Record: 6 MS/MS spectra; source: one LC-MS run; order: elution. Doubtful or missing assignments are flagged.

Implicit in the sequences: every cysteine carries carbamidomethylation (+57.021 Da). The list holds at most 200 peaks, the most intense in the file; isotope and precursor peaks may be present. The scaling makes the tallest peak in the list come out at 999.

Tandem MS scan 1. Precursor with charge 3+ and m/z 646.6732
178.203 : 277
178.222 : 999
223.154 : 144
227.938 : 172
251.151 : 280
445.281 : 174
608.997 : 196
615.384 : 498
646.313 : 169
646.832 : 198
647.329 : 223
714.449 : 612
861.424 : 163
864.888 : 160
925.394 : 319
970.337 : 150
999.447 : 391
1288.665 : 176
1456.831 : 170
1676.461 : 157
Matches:
- HLQDASGTDGK[GG]VAVNLAK, 0.90
Mods: a diglycine remnant of ubiquitin on K11
Chemical formula: C81H136N26O29
Mass error: +0.6 ppm
Species: Homo sapiens
Identified fragments: 714.449 is y7, 615.384 is y6, 925.394 is b9, 251.151 is b2, 445.281 is y4, 223.154 is a2

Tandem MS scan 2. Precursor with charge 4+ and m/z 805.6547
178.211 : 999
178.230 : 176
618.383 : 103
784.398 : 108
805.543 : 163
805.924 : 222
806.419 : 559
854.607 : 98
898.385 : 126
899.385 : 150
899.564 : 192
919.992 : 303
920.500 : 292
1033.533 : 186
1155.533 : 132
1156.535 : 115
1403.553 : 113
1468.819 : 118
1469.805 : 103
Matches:
- ARGPEEEEIGSPEPMAAPASASQK[GG]LSPLQK, 0.55
- ARGPEEEEIGSPEPMAAPASASQKLSPLQK[GG], 0.05
Too few site-determining ions to place the modification firmly.
Identified fragments, assuming the first: 919.992 is y17^2, 920.500 is y17^2 13C, 1155.533 is b11, 898.385 is b8, 1468.819 is y13, 1156.535 is b11 13C

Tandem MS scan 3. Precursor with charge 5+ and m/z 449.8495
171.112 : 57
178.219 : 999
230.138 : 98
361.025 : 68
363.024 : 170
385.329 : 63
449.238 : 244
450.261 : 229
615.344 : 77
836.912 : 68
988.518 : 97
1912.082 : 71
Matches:
- GLVPPMHLADILMKNPEK[GG]K, 0.30
- GLVPPMHLADILMK[GG]NPEKK, 0.25
Too few site-determining ions to place the modification firmly.
Identified fragments, assuming the first: 988.518 is y7, 615.344 is y4, 171.112 is b2

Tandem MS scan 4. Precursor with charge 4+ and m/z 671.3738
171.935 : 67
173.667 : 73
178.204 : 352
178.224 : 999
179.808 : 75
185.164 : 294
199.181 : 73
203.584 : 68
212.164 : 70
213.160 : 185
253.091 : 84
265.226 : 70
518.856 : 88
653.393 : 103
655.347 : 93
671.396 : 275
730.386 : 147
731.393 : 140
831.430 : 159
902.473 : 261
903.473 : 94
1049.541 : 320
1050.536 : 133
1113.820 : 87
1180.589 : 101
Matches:
- LVLIGSNHSLPFLK[GG]FATNEAIQR, 0.60
Identified fragments: 1049.541 is y9, 185.164 is a2, 902.473 is y8, 213.160 is b2, 831.430 is y7, 730.386 is y6, 731.393 is y6 13C, 1050.536 is y9 13C, 903.473 is y8 13C

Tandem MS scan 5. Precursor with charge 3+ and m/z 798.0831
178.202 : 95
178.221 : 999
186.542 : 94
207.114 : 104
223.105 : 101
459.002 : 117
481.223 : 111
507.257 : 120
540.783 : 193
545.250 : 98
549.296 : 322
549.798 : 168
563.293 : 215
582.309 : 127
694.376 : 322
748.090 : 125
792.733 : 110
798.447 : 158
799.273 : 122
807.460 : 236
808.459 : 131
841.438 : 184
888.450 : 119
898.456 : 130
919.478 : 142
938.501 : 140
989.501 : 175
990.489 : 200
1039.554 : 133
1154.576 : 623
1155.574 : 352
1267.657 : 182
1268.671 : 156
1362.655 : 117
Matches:
- AYQHK[GG]VGNIIDTMITDAFLK, 0.90
Mods: a diglycine remnant of ubiquitin on K5
Chemical formula: C107H170N28O32S
Mass error: +0.8 ppm
Species: Homo sapiens
Identified fragments: 1154.576 is y10, 1155.574 is y10 13C, 694.376 is y6, 807.460 is y7, 563.293 is b9^2, 841.438 is b6, 1267.657 is y11, 1268.671 is y11 13C, 938.501 is y8, 1039.554 is y9, 808.459 is y7 13C, 898.456 is b7, 207.114 is a2

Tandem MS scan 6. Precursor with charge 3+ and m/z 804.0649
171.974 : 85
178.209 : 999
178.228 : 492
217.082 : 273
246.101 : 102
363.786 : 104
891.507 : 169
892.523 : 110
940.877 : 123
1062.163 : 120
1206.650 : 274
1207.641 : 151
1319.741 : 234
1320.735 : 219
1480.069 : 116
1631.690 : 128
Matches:
- TDSDEEVAMLLDTVQK[GG]VFQK, 0.55
Identified fragments: 1206.650 is y9, 217.082 is b2, 1319.741 is y10, 1320.735 is y10 13C, 891.507 is y6

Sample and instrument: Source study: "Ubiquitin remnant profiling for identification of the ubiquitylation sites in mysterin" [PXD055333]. Sampled organism(s): Homo sapiens. The study maps ubiquitylation sites in the ubiquitin ligase mysterin by ubiquitin remnant (K-ε-GG) profiling. HEK293T cells transiently expressed FLAG-tagged wild-type mysterin or its RING finger, RZ finger, ATPase, or combined mutants, or an empty mock control, each in duplicate. Digestion of the proteins employed trypsin. The fragmentation method was HCD, and the measurements were made on Orbitrap Fusion Lumos.